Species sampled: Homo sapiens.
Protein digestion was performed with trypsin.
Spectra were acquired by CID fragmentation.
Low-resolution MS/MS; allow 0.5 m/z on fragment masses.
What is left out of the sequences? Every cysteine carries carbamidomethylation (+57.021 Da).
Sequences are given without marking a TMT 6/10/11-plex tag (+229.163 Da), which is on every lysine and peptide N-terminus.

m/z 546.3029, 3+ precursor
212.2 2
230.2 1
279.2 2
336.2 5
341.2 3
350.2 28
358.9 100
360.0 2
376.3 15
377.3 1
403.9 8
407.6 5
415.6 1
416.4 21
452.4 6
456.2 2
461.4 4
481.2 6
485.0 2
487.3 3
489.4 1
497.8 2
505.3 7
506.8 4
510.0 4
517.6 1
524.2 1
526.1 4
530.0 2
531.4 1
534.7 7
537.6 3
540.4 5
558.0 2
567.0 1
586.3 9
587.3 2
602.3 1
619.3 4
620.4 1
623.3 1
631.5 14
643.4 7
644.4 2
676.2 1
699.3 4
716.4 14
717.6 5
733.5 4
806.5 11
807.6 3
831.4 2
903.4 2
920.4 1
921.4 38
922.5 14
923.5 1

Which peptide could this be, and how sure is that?
LGSVGYDPNEK
Confidence in the match: 0.99
Runners-up: none

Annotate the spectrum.
358.9 (y(4) 2+) | 376.3 (y(1)) | 377.3 (y(1) 13C) | 403.9 (b(6) 2+) | 416.4 (y(5) 2+) | 452.4 (b(7)-H2O 2+) | 461.4 (b(7) 2+) | 497.8 (y(6) 2+) | 505.3 (y(2)) | 586.3 (b(4)) | 587.3 (b(4) 13C) | 631.5 (b(10) 2+) | 643.4 (b(5)) | 644.4 (b(5) 13C) | 716.4 (y(4)) | 717.6 (y(4) 13C) | 806.5 (b(6)) | 807.6 (b(6) 13C) | 831.4 (y(5)) | 903.4 (b(7)-H2O) | 921.4 (b(7)) | 922.5 (b(7) 13C)

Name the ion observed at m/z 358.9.
mz=358.9; ion=y(4) 2+; description=the last 4 residues (PNEK), charge 2+

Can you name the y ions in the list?
y1, y2, y4, y5 and y6.

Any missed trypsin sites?
Missed sites: 0.

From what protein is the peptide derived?
Propionyl-CoA carboxylase alpha chain, mitochondrial (PCCA, P05165), residues 51 to 61.